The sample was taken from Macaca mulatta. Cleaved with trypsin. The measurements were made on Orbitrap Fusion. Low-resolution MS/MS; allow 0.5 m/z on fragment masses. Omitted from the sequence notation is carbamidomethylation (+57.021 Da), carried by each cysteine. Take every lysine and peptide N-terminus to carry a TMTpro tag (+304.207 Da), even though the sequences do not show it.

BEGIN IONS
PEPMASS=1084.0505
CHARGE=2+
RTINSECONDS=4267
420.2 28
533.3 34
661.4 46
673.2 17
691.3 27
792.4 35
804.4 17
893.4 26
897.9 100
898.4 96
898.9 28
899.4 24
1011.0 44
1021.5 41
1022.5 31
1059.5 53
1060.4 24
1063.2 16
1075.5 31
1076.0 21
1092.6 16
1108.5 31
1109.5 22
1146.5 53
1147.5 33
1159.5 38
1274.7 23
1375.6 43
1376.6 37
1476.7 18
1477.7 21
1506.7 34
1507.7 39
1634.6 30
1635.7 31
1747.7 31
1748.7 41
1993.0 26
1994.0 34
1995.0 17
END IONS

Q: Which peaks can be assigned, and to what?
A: y(7) at 691.3; y(8) +L at 804.4; y(11) +PSA at 1059.5; y(12) +S at 1146.5; y(13) +Q at 1274.7; y(14) +T at 1375.6; y(15) +M at 1506.7; y(16) +Q at 1634.6; y(17) +I at 1747.7; b(1) +D at 420.2; b(3) +IQ at 661.4; b(4) +M at 792.4; b(5) +T at 893.4; b(6) +Q at 1021.5; b(7) +S at 1108.5; b(11) at 1476.7; b(17) at 1993.0; y(7)-H2O at 673.2; b(2) or y(5) at 533.3; prec-H2O^2 at 1075.5; prec-NH3^2 at 1076.0; b(6) 13C at 1022.5; y(11) 13C at 1060.4; b(7) 13C at 1109.5; y(12) 13C at 1147.5; y(14) 13C at 1376.6; b(11) 13C at 1477.7; y(15) 13C at 1507.7; y(16) 13C at 1635.7; y(17) 13C at 1748.7; b(17) 13C at 1994.0

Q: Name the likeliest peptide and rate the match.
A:
1. DIQMTQSPSALSASVGDR - 0.99

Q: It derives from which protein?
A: Ig-like domain-containing protein (A0A5F7ZL98), residues 10 to 27; the same sequence is also encoded elsewhere (other genes: 2).

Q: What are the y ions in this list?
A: y7, y8, y11, y12, y13, y14, y15, y16 and y17.